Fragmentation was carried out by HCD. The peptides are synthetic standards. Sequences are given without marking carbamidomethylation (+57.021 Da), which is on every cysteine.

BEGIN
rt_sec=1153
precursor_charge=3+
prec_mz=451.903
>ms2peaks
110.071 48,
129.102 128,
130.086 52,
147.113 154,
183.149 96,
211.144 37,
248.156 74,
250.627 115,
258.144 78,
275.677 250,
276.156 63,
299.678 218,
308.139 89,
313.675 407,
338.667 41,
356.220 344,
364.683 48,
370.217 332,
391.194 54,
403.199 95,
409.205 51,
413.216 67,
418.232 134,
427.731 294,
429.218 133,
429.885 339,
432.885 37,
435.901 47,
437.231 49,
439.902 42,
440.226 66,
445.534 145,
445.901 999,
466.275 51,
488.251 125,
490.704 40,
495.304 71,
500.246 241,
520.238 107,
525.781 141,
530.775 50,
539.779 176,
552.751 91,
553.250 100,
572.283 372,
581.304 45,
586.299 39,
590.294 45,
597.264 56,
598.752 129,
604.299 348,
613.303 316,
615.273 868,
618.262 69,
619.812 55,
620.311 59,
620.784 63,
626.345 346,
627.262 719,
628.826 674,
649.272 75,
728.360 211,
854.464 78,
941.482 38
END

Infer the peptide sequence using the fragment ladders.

Precursor (3+) at m/z 451.903: neutral mass 1352.687 Da.

y ions: C-terminus first, starting mass water plus a proton (19.018):
y1 147.113: +128.095 = K
y2 276.156: +129.043 = E
y3 413.216: +137.060 = H
y4 500.246: +87.030 = S
y5 615.273: +115.027 = D
y6 728.360: +113.087 = L/I
What remains between the final y ion and the whole peptide (MH+)? 625.33 = a gap of unknown composition

The b series goes from the N-terminus, and its starting value is a proton (1.007):
b2 211.144: +210.137 = a gap consistent with L/I + P
b4 495.304: +284.160 = a gap consistent with Q + R
b5 626.345: +131.041 = M
b7 854.464: +228.119 = a gap consistent with D + L/I, or E + V
b8 941.482: +87.018 = S
Going from the last b ion to the whole peptide (MH+ minus water): 394.20 = a gap of unknown composition

Sequence with mass gaps: <210.137><284.160>MLDSHEK. Mass does not tell L from I, so L stands for either.

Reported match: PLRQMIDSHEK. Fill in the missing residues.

Gap 210.137 -> PL (210.137)
Gap 284.160 -> RQ (284.160)
The peptide's calculated mass is 1352.687 Da.

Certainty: very high, 99%
Ion assignments: immonium H at 110.071, y1-H2O+ at 129.102, y1-NH3+ at 130.086, y1+ at 147.113, a2+ at 183.149, b2+ at 211.144, b4++ at 248.156, y4++ at 250.627, y2-H2O+ at 258.144, y2+ at 276.156, y5++ at 308.139, b5++ at 313.675, y6++ at 364.683, b6++ at 370.217, y3+ at 413.216, b7++ at 427.731, prec-H2O+++ at 445.901, b4+ at 495.304, y4+ at 500.246, b9-H2O++ at 530.775, b9++ at 539.779, y9++ at 572.283, y5-H2O+ at 597.264, b10++ at 604.299, y5+ at 615.273, y10-NH3++ at 620.311, b5+ at 626.345, y10++ at 628.826, y6+ at 728.360, b7+ at 854.464, b8+ at 941.482